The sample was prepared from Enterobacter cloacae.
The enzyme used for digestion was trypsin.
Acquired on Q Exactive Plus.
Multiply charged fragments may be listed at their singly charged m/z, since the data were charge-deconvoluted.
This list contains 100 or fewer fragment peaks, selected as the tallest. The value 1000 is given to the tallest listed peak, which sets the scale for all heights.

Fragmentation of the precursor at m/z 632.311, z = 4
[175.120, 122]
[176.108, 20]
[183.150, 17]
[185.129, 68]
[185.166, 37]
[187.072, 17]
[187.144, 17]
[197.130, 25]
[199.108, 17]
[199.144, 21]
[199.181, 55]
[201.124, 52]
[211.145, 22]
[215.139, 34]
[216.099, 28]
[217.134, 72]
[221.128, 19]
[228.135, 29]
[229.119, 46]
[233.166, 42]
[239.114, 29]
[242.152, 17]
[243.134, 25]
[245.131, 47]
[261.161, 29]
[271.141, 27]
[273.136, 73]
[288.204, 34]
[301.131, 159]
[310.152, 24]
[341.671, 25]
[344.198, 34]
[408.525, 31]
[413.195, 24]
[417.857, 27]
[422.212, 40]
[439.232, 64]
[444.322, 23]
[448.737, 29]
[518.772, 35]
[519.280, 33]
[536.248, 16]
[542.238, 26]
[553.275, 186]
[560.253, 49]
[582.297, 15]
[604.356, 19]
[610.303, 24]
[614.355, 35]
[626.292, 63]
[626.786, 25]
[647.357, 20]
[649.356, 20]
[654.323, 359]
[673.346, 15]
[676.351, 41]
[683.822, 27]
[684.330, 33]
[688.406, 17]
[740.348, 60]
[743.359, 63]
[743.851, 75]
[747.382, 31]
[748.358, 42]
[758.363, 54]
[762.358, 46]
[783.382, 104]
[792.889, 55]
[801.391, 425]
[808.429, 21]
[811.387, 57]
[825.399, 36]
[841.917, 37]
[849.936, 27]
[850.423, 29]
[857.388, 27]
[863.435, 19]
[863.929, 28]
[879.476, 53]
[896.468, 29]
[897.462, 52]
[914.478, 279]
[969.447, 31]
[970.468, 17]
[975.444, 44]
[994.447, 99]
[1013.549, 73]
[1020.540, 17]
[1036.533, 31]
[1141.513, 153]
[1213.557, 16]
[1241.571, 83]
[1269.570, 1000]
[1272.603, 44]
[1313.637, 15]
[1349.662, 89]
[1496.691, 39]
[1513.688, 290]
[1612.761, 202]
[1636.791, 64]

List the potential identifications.
HYTGTPAEHFQPFVLFTNYTR
Assignment confidence: 0.99

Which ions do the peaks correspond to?
175.12 (y1), 199.11 (TP internal), 216.10 (TN internal), 217.13 (PF-CO internal), 233.17 (LF-CO internal), 245.13 (PF internal), 261.16 (LF internal), 273.14 (a2), 301.13 (b2), 344.20 (PFV internal), 413.20 (HFQ internal), 422.21 (y3-NH3), 439.23 (y3), 448.74 (y7-H2O^2), 536.25 (y4-NH3), 542.24 (b5-H2O), 553.28 (y4), 560.25 (b5), 604.36 (PFVLF internal), 626.29 (b11-H2O^2), 654.32 (y5), 683.82 (b12^2), 684.33 (b12^2 isotope), 783.38 (y6-H2O), 801.39 (y6), 857.39 (b8), 863.44 (b15^2), 863.93 (b15^2 isotope), 896.47 (y7-H2O), 897.46 (y7-NH3), 914.48 (y7), 994.45 (b9), 1013.55 (y8), 1141.51 (b10), 1241.57 (a11), 1269.57 (b11), 1513.69 (b13), 1612.76 (b14)

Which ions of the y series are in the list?
y1, y3, y4, y5, y6, y7 and y8.

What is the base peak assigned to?
Ion: b11. m/z: 1269.570. Corresponds to the first 11 residues (HYTGTPAEHFQ), charge 1+.